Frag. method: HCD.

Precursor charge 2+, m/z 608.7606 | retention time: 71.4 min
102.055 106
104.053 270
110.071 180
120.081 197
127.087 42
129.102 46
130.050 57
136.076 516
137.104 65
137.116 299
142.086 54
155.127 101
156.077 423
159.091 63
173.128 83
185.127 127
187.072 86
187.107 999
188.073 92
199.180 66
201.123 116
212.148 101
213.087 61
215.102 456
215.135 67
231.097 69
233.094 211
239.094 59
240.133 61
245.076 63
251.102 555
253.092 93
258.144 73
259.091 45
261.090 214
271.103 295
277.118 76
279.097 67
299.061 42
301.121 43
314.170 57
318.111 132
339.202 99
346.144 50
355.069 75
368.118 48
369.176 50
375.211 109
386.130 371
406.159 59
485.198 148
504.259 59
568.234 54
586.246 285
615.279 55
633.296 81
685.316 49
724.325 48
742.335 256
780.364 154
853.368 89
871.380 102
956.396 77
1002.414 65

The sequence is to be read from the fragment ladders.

For the precursor at m/z 608.7606 in charge state 2+, the neutral mass is 1215.507 Da.

Here is the y series, read from the C-terminus and starting from water plus a proton (19.018):
y1 156.077: +137.059 = H
y2 271.103: +115.026 = D
y3 386.130: +115.027 = D
y4 485.198: +99.068 = V
y5 586.246: +101.048 = T
y6 685.316: +99.070 = V
y7 742.335: +57.019 = G
y8 871.380: +129.045 = E
y9 1002.414: +131.034 = M
End of the y ladder to MH+: 214.10 = tentatively D + V, order unknown

For the b series, read from the N-terminus and start from a proton (1.007):
b2 215.102: +214.095 = tentatively D + V, order unknown
b3 346.144: +131.042 = M

Combined: [214.095]MEGVTVDDH. These steps give only the mass of each gap.

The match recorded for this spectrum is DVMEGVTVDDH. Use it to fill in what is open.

- DV: calculated 214.095, observed 214.095
Peptide mass: 1215.508 Da (calculated).

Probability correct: 99%
Peak labels:
imm(E)	102.055
imm(M)	104.053
imm(H)	110.071
y1	156.077
int(VT-CO)	173.128
int(EG)	187.072
a2	187.107
int(VT)	201.123
b2	215.102
int(ME-CO)	233.094
int(GVT-H2O)	240.133
y2-H2O	253.092
int(GVT)	258.144
int(ME)	261.090
y2	271.103
int(MEG)	318.111
b3	346.144
y3-H2O	368.118
y3	386.130
y4	485.198
y5-H2O	568.234
y5	586.246
y6	685.316
y7-H2O	724.325
y7	742.335
y8-H2O	853.368
y8	871.380
y9	1002.414